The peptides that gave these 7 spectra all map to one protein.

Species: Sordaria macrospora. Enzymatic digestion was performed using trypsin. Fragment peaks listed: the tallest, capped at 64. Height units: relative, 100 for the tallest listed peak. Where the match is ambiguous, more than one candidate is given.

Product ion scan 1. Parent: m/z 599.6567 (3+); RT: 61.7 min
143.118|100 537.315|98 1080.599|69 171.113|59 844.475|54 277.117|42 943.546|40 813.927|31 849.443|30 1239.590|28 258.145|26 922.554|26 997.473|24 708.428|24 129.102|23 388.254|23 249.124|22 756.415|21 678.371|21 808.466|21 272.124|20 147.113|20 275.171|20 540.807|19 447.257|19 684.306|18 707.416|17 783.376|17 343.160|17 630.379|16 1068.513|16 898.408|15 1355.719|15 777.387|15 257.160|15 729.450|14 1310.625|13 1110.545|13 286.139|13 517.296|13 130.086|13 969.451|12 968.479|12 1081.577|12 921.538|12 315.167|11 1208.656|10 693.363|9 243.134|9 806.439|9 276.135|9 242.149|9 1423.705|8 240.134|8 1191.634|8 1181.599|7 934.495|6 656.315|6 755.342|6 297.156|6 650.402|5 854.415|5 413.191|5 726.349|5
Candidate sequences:
1. VADGVFQHVDVLELQK 99%
Assignments:
| m/z | ion |
|---|---|
| 129.102 | y1-18 |
| 130.086 | y1-17 |
| 143.118 | a2 |
| 147.113 | y1 |
| 171.113 | b2 |
| 242.149 | internal-LQ |
| 243.134 | internal-LE |
| 257.160 | y2-18 |
| 258.145 | a3 |
| 272.124 | internal-DGV |
| 275.171 | y2 |
| 276.135 | internal-FQ |
| 286.139 | b3 |
| 315.167 | a4 |
| 343.160 | b4 |
| 388.254 | y3 |
| 413.191 | internal-FQH |
| 517.296 | y4 |
| 540.807 | y9^2 |
| 630.379 | y5 |
| 678.371 | y11^2 |
| 729.450 | y6 |
| 756.415 | y13^2 |
| 813.927 | y14^2 |
| 844.475 | y7 |
| 849.443 | y15^2 |
| 854.415 | b8 |
| 943.546 | y8 |
| 1068.513 | b10 |
| 1080.599 | y9 |
| 1191.634 | y10-17 |
| 1208.656 | y10 |
| 1355.719 | y11 |

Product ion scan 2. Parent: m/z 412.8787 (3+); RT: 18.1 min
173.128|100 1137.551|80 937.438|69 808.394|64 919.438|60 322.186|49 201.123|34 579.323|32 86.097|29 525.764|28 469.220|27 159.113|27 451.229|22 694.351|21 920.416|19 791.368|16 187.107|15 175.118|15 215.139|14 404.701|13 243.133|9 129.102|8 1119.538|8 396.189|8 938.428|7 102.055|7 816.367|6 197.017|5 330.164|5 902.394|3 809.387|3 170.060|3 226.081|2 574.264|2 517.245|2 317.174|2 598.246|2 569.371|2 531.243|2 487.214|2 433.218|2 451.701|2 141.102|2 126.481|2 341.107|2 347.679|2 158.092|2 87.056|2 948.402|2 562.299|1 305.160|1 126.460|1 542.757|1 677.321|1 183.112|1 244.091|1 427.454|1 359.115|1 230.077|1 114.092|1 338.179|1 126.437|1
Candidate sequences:
1. VSLENDKEFR 99%
Assignments:
| m/z | ion |
|---|---|
| 86.097 | immonium L/I |
| 87.056 | immonium N |
| 102.055 | immonium E |
| 158.092 | y1-17 |
| 159.113 | a2 |
| 173.128 | internal-SL-28 |
| 175.118 | y1 |
| 183.112 | internal-SL-18 |
| 187.107 | b2 |
| 201.123 | internal-SL |
| 215.139 | internal-LE-28 |
| 226.081 | internal-EN-18 |
| 230.077 | internal-ND |
| 243.133 | internal-LE |
| 244.091 | internal-EN |
| 305.160 | y2-17 |
| 322.186 | y2 |
| 330.164 | internal-SLE |
| 347.679 | y5^2 |
| 396.189 | y6-17^2 |
| 404.701 | y6^2 |
| 433.218 | y3-18 |
| 451.229 | y3 |
| 469.220 | y7^2 |
| 487.214 | internal-ENDK |
| 517.245 | y8-17^2 |
| 525.764 | y8^2 |
| 562.299 | y4-17 |
| 579.323 | y4 |
| 677.321 | y5-17 |
| 694.351 | y5 |
| 791.368 | y6-17 |
| 808.394 | y6 |
| 920.416 | y7-17 |
| 937.438 | y7 |
| 1119.538 | y9-18 |
| 1137.551 | y9 |

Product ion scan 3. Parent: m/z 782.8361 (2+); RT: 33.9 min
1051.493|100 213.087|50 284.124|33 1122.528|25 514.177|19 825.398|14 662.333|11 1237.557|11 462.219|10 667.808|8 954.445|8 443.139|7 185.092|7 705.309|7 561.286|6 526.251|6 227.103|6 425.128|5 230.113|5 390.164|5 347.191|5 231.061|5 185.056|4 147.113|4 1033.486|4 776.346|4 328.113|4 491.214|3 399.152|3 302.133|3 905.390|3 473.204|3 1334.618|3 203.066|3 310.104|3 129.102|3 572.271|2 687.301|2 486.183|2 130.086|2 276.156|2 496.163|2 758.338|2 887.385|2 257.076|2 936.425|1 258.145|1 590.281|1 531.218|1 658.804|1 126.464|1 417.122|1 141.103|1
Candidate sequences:
1. DDPDAPEYTVDAEK 99%
Assignments:
| m/z | ion |
|---|---|
| 129.102 | y1-18 |
| 130.086 | y1-17 |
| 147.113 | y1 |
| 185.092 | internal-DP-28 |
| 203.066 | a2 |
| 213.087 | internal-DP |
| 227.103 | internal-PE |
| 231.061 | b2 |
| 258.145 | y2-18 |
| 276.156 | y2 |
| 284.124 | internal-PDA |
| 310.104 | b3-18 |
| 328.113 | b3 |
| 347.191 | y3 |
| 390.164 | internal-PEY |
| 399.152 | internal-DPDA |
| 425.128 | b4-18 |
| 443.139 | b4 |
| 462.219 | y4 |
| 486.183 | a5 |
| 491.214 | internal-PEYT |
| 496.163 | b5-18 |
| 514.177 | b5 |
| 526.251 | y9^2 |
| 561.286 | y5 |
| 590.281 | internal-PEYTV |
| 658.804 | y12-18^2 |
| 662.333 | y6 |
| 667.808 | y12^2 |
| 705.309 | internal-PEYTVD |
| 825.398 | y7 |
| 936.425 | y8-18 |
| 954.445 | y8 |
| 1033.486 | y9-18 |
| 1051.493 | y9 |
| 1122.528 | y10 |
| 1237.557 | y11 |
| 1334.618 | y12 |

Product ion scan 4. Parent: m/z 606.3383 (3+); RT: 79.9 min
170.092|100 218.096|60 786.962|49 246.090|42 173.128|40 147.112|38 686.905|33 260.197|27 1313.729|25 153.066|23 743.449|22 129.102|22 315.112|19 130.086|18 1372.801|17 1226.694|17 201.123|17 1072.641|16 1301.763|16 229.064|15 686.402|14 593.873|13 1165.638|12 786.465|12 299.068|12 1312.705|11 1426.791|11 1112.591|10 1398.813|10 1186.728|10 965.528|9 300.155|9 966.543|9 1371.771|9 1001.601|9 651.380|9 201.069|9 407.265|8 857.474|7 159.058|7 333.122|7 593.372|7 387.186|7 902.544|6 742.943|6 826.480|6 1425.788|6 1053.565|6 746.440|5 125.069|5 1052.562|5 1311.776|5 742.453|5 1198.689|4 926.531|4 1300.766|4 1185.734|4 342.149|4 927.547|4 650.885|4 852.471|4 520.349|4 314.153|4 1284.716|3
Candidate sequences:
1. NMSIADLAVRPELFLK 99%
Assignments:
| m/z | ion |
|---|---|
| 129.102 | y1-18 |
| 130.086 | y1-17 |
| 147.112 | y1 |
| 218.096 | a2 |
| 229.064 | b2-17 |
| 246.090 | b2 |
| 260.197 | y2 |
| 300.155 | internal-IAD |
| 315.112 | b3-18 |
| 333.122 | b3 |
| 387.186 | internal-SIAD |
| 407.265 | y3 |
| 520.349 | y4 |
| 593.372 | y10^2 |
| 650.885 | y11^2 |
| 686.402 | y12^2 |
| 742.943 | y13^2 |
| 746.440 | y6 |
| 786.465 | y14^2 |
| 902.544 | y7 |
| 1072.641 | y9 |
| 1185.734 | y10 |
| 1300.766 | y11 |

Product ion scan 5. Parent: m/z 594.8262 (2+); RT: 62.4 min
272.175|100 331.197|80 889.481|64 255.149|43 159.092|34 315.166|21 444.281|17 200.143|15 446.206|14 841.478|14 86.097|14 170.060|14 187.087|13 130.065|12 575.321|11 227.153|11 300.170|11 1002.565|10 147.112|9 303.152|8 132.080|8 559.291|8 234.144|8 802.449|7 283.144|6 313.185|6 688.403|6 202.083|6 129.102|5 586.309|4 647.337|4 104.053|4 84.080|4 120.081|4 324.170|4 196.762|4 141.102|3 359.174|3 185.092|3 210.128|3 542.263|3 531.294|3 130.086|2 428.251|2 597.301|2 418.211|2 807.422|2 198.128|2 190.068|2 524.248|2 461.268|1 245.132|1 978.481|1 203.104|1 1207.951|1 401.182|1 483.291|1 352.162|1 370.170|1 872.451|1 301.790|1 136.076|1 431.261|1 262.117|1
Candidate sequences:
1. WISNLMLPSK 99%
Assignments:
| m/z | ion |
|---|---|
| 84.080 | immonium K-17 |
| 86.097 | immonium L/I |
| 104.053 | immonium M |
| 129.102 | y1-18 |
| 130.086 | y1-17 |
| 147.112 | y1 |
| 159.092 | immonium W |
| 185.092 | internal-PS |
| 202.083 | internal-SN |
| 234.144 | y2 |
| 245.132 | internal-LM |
| 272.175 | a2 |
| 300.170 | b2 |
| 313.185 | y3-18 |
| 315.166 | internal-ISN |
| 331.197 | y3 |
| 359.174 | internal-NLM |
| 428.251 | internal-ISNL |
| 444.281 | y4 |
| 446.206 | internal-SNLM |
| 575.321 | y5 |
| 586.309 | p-17^2 |
| 597.301 | b5-17 |
| 688.403 | y6 |
| 802.449 | y7 |
| 872.451 | y8-17 |
| 889.481 | y8 |
| 1002.565 | y9 |

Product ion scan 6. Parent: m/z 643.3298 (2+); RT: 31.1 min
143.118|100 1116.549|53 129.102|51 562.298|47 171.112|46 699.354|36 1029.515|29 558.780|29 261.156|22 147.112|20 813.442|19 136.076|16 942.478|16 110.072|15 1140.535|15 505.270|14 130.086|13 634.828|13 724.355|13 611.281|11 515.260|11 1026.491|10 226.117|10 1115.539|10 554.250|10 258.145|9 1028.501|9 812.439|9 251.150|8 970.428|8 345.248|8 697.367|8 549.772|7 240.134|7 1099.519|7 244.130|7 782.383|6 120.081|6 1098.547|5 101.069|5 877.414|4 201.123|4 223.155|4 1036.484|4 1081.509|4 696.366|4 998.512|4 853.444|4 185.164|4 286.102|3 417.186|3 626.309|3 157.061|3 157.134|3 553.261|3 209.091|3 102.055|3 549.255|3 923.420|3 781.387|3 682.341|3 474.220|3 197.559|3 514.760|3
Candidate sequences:
1. GLSSELHGPFNK 99%
Assignments:
| m/z | ion |
|---|---|
| 102.055 | immonium E |
| 110.072 | immonium H |
| 120.081 | immonium F |
| 129.102 | y1-18 |
| 130.086 | y1-17 |
| 143.118 | a2 |
| 147.112 | y1 |
| 171.112 | b2 |
| 201.123 | internal-LS |
| 223.155 | internal-LH-28 |
| 240.134 | b3-18 |
| 244.130 | y2-17 |
| 251.150 | internal-LH |
| 258.145 | b3 |
| 261.156 | y2 |
| 474.220 | b5 |
| 505.270 | y4 |
| 514.760 | y9^2 |
| 549.772 | y10-17^2 |
| 562.298 | y5 |
| 682.341 | y6-17 |
| 696.366 | a7 |
| 699.354 | y6 |
| 724.355 | b7 |
| 781.387 | b8 |
| 812.439 | y7 |
| 1028.501 | y9 |
| 1115.539 | y10 |

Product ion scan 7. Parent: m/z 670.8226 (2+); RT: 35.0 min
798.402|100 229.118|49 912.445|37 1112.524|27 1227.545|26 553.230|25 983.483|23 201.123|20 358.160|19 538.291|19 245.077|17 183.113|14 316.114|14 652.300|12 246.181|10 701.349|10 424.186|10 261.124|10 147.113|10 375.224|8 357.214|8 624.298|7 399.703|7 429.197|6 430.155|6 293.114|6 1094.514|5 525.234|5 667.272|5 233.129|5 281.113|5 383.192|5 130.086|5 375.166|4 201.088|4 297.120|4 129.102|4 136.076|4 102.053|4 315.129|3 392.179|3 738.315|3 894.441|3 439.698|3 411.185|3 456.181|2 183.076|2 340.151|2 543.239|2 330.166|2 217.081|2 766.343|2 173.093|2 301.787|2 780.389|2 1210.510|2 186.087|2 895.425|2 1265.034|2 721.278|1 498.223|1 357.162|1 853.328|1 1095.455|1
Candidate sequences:
1. IDEANPYYEVK 99%
Assignments:
| m/z | ion |
|---|---|
| 129.102 | y1-18 |
| 130.086 | y1-17 |
| 136.076 | immonium Y |
| 147.113 | y1 |
| 173.093 | internal-EA-28 |
| 183.076 | internal-EA-18 |
| 186.087 | internal-AN |
| 201.088 | internal-EA |
| 201.123 | a2 |
| 217.081 | internal-DE-28 |
| 229.118 | b2 |
| 233.129 | internal-PY-28 |
| 245.077 | internal-DE |
| 246.181 | y2 |
| 261.124 | internal-PY |
| 293.114 | internal-YE |
| 297.120 | internal-EAN-18 |
| 315.129 | internal-EAN |
| 316.114 | internal-DEA |
| 330.166 | a3 |
| 340.151 | b3-18 |
| 357.214 | y3-18 |
| 358.160 | b3 |
| 375.166 | internal-NPY |
| 375.224 | y3 |
| 392.179 | internal-YEV |
| 399.703 | y6^2 |
| 411.185 | b4-18 |
| 424.186 | internal-PYY |
| 429.197 | b4 |
| 430.155 | internal-DEAN |
| 525.234 | b5-18 |
| 538.291 | y4 |
| 543.239 | b5 |
| 553.230 | internal-PYYE |
| 652.300 | internal-PYYEV |
| 701.349 | y5 |
| 780.389 | y6-18 |
| 798.402 | y6 |
| 894.441 | y7-18 |
| 895.425 | y7-17 |
| 912.445 | y7 |
| 983.483 | y8 |
| 1094.514 | y9-18 |
| 1095.455 | b9 |
| 1112.524 | y9 |
| 1227.545 | y10 |

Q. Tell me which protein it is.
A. Transcription elongation factor Spt6 (SMACR_06525, A0A8S8ZCZ9).

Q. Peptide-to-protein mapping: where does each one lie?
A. WISNLMLPSK (300-309), GLSSELHGPFNK (310-321), DDPDAPEYTVDAEK (361-374), IDEANPYYEVK (573-583), NMSIADLAVRPELFLK (587-602), VSLENDKEFR (616-625), VADGVFQHVDVLELQK (1254-1269).

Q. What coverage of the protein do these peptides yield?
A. 6% coverage, from 89 of 1407 residues.